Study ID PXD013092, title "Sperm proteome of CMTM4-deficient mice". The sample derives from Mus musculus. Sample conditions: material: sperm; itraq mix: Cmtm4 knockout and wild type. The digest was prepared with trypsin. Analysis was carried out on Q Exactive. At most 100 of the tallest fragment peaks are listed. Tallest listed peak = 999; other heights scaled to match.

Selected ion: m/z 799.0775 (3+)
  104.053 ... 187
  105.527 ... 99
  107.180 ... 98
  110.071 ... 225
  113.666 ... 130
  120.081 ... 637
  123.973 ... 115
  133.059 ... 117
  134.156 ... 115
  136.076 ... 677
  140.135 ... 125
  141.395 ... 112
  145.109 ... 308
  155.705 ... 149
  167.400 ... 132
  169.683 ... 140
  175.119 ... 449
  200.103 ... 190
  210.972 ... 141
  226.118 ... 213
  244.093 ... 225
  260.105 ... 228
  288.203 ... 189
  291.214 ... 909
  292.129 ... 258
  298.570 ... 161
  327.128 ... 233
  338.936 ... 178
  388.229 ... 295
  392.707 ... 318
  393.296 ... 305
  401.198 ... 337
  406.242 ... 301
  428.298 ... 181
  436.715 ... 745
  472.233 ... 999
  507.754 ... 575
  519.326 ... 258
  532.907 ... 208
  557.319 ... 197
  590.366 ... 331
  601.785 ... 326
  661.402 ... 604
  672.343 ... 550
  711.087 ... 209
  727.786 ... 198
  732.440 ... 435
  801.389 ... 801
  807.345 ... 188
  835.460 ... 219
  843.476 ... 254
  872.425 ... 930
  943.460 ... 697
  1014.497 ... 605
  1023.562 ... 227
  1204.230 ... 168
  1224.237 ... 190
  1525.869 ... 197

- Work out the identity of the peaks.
  104.053: imm(M)
136.076: imm(Y)
145.109: cleaved tag
200.103: internal QA
260.105: internal AMG
291.214: y1
292.129: internal YQ
388.229: y2-H2O
406.242: y2
519.326: y3
557.319: b4
590.366: y4
661.402: y5
672.343: b5
732.440: y6
801.389: b6
843.476: y7-NH3
872.425: b7
943.460: b8
1014.497: b9
1023.562: y8

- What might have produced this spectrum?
  (+144.10)-NINADEAAAMGAVYQAAALS(+27.99)K(+144.10)
Probability correct: 90%
Lower-ranked matches: none close

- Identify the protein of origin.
  Hypoxia up-regulated protein 1 (Hyou1, Q9JKR6), residues 408 to 428.